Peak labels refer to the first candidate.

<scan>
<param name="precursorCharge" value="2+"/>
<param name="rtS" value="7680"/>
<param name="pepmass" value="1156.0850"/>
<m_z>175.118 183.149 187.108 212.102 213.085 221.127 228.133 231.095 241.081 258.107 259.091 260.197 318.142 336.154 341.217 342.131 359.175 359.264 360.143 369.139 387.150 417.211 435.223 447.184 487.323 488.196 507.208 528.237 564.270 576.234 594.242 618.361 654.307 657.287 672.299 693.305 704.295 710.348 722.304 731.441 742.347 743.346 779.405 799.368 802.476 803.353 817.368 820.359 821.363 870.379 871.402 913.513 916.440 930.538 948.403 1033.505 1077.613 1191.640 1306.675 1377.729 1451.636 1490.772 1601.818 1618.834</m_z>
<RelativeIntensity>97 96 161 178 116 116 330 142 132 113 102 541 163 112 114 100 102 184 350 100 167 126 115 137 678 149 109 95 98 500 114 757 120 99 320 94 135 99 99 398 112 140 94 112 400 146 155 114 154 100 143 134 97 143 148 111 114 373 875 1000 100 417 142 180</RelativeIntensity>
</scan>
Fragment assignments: 260.197 y2 +IK; 359.264 y3 +V; 487.323 y5 +GA; 618.361 y6 +M; 731.441 y7 +L; 802.476 y8 +A; 930.538 y9 +Q; 1077.613 y10 +F; 1191.640 y11 +N; 1306.675 y12 +D; 1377.729 y13 +A; 1490.772 y14 +L; 1618.834 y15 +Q; 187.108 b2 +VS; 435.223 b4 +FT; 564.270 b5 +E; 693.305 b6 +E; 821.363 b7 +Q; 913.513 y9-NH3; 1601.818 y15-NH3; 417.211 b4-H2O; 803.353 b7-H2O; 916.440 b8-H2O; 213.085 int. TE-H2O; 228.133 int. GAV; 231.095 int. TE; 241.081 int. EE-H2O; 258.107 int. EQ; 259.091 int. EE; 318.142 int. SFT-H2O; 336.154 int. SFT; 341.217 int. GAVI; 359.175 int. MGAV; 369.139 int. EEQ-H2O; 387.150 int. EEQ; 488.196 int. TEEQ; 507.208 int. FTEE
Sequence: VSFTEEQLADNFQALMGAVIK (99%)
Elemental formula: C103H163N25O33S | Precursor error: -0.5 ppm | Cleavages seen: 16 of 20 | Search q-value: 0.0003

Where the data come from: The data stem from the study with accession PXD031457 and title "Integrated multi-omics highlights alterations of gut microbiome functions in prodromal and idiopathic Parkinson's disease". Conditions of this sample: organism: human gut metagenome; material: feces. enzyme=trypsin. Measured on Q Exactive HF.